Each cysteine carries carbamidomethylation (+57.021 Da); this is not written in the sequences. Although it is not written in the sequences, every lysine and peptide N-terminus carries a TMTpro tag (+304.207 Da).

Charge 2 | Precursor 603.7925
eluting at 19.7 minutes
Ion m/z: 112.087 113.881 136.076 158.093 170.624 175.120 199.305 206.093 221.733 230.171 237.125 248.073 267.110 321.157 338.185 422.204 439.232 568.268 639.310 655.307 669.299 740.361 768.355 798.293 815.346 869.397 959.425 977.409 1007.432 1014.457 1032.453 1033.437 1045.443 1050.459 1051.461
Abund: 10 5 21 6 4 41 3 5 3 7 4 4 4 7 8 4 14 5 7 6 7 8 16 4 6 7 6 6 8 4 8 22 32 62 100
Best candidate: SCSETYR
Assignment confidence: very strong
Mods: only the fixed ones | Monoisotopic mass: 1205.5671 Da | Matched intensity: 38% | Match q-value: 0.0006 | Protein match: Signal-induced proliferation-associated 1-like protein 1 (Sipa1l1, Q8C0T5) | Taxon: Mus musculus | Observed mass: 1205.570 Da | Stretches of unproven order: none
Identified fragments:
- y1, 175.120
- immonium Y, 136.076
- b4, 768.355
- y3, 439.232
- immonium R-NH3, 112.087
- y2, 338.185
- b6, 1032.453
- a4, 740.361
- b5, 869.397
- b3, 639.310
- y2-NH3, 321.157
- y1-NH3, 158.093
- y5, 655.307
- y6, 815.346
- y4, 568.268
- b6-H2O, 1014.457
- y3-NH3, 422.204

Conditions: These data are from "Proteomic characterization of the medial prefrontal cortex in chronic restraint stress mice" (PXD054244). The sample comes from Mus musculus. Sample conditions: material: medial prefrontal cortex. Cleavage enzyme: trypsin. For these measurements the instrument was Orbitrap Fusion Lumos.